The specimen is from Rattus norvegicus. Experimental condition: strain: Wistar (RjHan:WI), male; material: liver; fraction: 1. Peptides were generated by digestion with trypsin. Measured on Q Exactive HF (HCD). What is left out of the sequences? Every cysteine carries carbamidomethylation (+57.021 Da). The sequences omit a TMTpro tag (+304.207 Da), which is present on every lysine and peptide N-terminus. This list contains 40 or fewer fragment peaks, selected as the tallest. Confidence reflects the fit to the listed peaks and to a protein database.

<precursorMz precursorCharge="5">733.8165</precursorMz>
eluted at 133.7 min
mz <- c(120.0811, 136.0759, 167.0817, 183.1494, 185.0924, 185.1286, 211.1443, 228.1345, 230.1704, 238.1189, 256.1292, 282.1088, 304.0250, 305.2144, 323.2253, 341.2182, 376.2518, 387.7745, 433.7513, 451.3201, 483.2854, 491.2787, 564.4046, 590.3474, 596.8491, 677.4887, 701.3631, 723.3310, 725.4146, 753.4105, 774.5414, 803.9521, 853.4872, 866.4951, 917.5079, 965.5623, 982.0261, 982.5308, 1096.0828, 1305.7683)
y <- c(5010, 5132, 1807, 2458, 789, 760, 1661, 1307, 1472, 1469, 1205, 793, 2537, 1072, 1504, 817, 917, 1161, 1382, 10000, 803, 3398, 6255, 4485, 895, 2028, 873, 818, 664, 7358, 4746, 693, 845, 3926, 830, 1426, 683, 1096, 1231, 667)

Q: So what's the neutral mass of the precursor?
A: It comes to 3664.046 Da, via (m/z − 1.00728) × 5.

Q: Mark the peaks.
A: 451.32: y1 +K | 564.40: y2 +L | 677.49: y3 +L | 774.54: y4 +P | 387.77: y4 2+ | 376.25: b1 +A | 491.28: b2 +D | 590.35: b3 +V | 753.41: b4 +Y | 866.50: b5 +L | 965.56: b6 +V | 1305.77: b9 +QVL | 917.51: b13 2+ | 982.03: b14 2+ +E | 1096.08: b16 2+ +LD | 725.41: a4 | 167.08: PS-H2O internal | 183.15: PL-CO internal | 185.09: PS internal | 185.13: AL internal | 211.14: PL internal | 228.13: VQ internal | 238.12: PSA-H2O internal | 256.13: PSA internal | 341.22: LVQ internal | 120.08: imm(F) | 136.08: imm(Y) | 305.21: tag ion | 982.53: b14 2+ isotope

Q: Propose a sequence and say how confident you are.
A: ADVYLVQVLYHVEELDPSALANFPLLK [firm]

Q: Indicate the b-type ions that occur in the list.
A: b1, b2, b3, b4, b5, b6, b9, b13, b14 and b16.

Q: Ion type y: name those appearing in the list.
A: y1, y2, y3 and y4.